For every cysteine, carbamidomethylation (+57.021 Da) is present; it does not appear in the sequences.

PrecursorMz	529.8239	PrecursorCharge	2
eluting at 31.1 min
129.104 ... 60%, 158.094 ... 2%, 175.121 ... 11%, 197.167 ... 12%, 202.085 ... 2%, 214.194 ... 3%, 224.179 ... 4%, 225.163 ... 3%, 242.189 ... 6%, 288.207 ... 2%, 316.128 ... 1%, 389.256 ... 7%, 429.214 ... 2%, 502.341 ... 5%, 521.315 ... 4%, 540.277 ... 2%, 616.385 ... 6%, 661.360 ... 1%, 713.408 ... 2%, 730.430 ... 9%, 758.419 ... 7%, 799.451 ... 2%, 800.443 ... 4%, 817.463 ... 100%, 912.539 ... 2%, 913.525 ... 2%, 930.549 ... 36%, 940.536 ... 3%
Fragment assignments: y1 +R at 175.12, y2 +L at 288.21, y3 +T at 389.26, y4 +I at 502.34, y5 +N at 616.39, y6 +N at 730.43, y7 +S at 817.46, y8 +I at 930.55, b2 +KI at 242.19, y1-NH3 at 158.09, y6-NH3 at 713.41, y7-H2O at 799.45, y7-NH3 at 800.44, y8-H2O at 912.54, y8-NH3 at 913.53, b2-H2O at 224.18, b2-NH3 at 225.16, a2 at 214.19, parent-NH3++ at 521.32, int SN at 202.09, int SNN at 316.13, int ISNN at 429.21
Proposed sequence: KISNNITLR, probability 0.99
PTMs: none | Monoisotopic mass: 1057.6244 Da | Explained intensity: 72% | Cleavages seen: 8 of 8 | Observed mass: 1057.633 Da | Order not fixed by the main ion series: none

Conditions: The sample comes from Homo sapiens. The proteins underwent trypsin digestion. Fragmentation mode: HCD.